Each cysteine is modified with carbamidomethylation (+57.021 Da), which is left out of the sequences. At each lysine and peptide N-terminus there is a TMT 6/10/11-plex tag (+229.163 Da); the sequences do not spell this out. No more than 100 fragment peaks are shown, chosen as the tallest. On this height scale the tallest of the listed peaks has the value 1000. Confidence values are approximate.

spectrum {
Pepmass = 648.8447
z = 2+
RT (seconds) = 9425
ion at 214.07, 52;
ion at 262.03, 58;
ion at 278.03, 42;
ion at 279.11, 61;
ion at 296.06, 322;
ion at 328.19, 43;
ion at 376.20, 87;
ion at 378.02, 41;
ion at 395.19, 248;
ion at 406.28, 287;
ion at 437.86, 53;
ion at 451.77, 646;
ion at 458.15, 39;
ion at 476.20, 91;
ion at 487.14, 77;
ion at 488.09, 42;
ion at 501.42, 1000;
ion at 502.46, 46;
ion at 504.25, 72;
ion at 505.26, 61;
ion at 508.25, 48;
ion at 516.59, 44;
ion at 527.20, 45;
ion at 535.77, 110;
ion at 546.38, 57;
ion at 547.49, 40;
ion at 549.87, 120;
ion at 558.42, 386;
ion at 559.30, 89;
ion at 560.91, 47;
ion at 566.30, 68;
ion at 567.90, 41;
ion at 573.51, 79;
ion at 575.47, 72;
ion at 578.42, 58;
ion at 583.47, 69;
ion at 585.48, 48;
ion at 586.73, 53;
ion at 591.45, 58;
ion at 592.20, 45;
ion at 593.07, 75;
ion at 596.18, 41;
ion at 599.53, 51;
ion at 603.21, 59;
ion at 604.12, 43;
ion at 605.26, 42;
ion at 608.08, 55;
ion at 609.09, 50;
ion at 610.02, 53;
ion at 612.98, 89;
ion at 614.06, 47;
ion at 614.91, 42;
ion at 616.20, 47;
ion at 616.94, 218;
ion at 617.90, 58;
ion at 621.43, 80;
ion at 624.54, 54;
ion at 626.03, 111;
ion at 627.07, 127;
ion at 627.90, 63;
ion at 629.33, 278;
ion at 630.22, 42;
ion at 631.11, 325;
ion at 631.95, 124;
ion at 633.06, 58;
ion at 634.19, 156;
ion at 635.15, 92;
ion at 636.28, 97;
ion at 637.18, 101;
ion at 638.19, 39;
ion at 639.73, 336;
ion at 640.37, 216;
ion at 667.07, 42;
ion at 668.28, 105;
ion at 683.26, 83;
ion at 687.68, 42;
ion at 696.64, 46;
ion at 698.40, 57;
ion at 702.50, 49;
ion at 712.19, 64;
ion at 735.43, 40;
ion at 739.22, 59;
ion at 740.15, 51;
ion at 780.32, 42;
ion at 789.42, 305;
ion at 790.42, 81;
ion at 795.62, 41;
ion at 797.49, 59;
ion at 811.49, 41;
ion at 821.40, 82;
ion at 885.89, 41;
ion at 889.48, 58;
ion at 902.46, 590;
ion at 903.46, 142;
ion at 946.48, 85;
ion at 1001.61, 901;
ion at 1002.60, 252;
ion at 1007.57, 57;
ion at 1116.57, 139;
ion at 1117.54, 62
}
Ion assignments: 296.06 = y2, 395.19 = y3, 508.25 = y4, 668.28 = y5, 558.42 = b3, 629.33 = b4, 789.42 = b5, 902.46 = b6, 1001.61 = b7, 279.11 = y2-NH3, 639.73 = prec-H2O^2, 559.30 = b3 isotope, 630.22 = b4 isotope, 790.42 = b5 isotope, 903.46 = b6 isotope, 1002.60 = b7 isotope
Interpretation: QSLACIVNY
Conf.: confident, 98%
PTMs: only the fixed ones | Theoretical neutral mass: 1295.6747 Da | Intensity explained: 35% | Bond coverage: 5 of 8 | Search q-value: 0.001 | Protein: Nectin-1 (Nectin1, Q9JKF6) | Residues: 222-230 | Termini: one end was not made by the enzyme | Residues the ladder does not order: Q1-L3, N8-Y9

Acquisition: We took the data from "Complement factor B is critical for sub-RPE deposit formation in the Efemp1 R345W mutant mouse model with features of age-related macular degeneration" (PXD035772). The specimen is from Mus musculus. The protease used was trypsin. MS instrument: Orbitrap Fusion Lumos | fragmentation: CID. Low-resolution MS/MS; allow 0.5 m/z on fragment masses.